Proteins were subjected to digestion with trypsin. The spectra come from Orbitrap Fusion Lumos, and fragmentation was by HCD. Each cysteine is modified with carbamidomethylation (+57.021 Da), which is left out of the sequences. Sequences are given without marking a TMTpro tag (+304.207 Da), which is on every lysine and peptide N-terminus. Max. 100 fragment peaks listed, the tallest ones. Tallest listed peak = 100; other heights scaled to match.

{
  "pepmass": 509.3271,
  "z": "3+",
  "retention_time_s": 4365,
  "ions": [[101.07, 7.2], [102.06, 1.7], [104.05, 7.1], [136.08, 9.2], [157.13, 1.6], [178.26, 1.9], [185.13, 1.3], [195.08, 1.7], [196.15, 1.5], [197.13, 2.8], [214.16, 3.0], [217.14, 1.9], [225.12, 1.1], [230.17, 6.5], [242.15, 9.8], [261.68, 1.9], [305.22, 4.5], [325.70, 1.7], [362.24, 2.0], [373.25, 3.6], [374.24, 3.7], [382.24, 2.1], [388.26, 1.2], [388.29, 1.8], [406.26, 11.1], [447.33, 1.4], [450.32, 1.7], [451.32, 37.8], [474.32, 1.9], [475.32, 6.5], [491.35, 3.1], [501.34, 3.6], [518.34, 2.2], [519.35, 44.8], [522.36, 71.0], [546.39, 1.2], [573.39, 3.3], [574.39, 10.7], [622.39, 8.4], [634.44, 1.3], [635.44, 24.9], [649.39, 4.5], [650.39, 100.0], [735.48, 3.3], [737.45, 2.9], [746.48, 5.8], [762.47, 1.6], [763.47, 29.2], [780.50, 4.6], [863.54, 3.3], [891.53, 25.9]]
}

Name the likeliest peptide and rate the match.
TLMLQIAK
Estimated probability: 99%

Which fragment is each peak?
101.07 imm. Q
104.05 imm. M
157.13 int(IA-CO)
185.13 int(IA)
214.16 int(LQ-CO)
242.15 int(LQ)
261.68 y2++
305.22 cleaved tag
406.26 b1
451.32 y1
491.35 a2
501.34 b2-H2O
519.35 b2
522.36 y2
622.39 a3
635.44 y3
650.39 b3
735.48 a4
746.48 y4-NH3
763.47 b4
863.54 a5
891.53 b5